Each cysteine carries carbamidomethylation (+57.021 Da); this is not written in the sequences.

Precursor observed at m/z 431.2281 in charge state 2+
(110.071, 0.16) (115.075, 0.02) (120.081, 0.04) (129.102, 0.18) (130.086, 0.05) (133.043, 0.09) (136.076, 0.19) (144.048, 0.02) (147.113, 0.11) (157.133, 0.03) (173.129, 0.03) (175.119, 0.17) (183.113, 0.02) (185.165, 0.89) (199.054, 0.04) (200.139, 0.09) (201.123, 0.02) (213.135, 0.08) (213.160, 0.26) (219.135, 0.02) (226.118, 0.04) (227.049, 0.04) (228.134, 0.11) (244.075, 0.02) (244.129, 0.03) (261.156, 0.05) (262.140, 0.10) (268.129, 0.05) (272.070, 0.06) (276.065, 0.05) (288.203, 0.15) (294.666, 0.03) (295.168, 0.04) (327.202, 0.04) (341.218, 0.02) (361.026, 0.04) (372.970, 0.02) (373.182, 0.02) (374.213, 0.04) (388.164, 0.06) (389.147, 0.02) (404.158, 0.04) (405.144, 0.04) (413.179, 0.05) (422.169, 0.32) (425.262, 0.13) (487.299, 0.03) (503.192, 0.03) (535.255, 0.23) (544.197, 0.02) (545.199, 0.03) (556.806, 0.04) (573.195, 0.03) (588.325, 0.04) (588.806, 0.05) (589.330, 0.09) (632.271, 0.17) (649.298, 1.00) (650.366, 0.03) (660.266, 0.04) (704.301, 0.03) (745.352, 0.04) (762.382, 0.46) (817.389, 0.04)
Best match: VLNLCDK, probability 99%
Mods: only the fixed ones; Chemical formula: C36H64N10O12S; Calculated mass: 860.4426 Da; Matched intensity: 69%; Cleavages seen: 6 of 6; Observed mass: 860.442 Da; Residues the ladder does not order: none
Ion assignments:
y(1)-H2O	129.102
y(1)-NH3	130.086
immonium C(cam)	133.043
y(1)	147.113
a(2)	185.165
internal LN-CO	200.139
b(2)	213.160
internal LN	228.134
y(2)-H2O	244.129
y(2)	262.140
y(4)^2+	268.129
internal CD	276.065
b(3)	327.202
internal LNL	341.218
y(6)-NH3^2+	373.182
internal NLC	388.164
internal LCD	389.147
y(3)-H2O	404.158
y(3)-NH3	405.144
y(3)	422.169
internal NLCD	503.192
y(4)	535.255
y(5)-NH3	632.271
y(5)	649.298
y(6)-NH3	745.352
y(6)	762.382

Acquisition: Protein cleavage by trypsin. The instrument was Orbitrap Exploris 480, and the fragmentation method was HCD.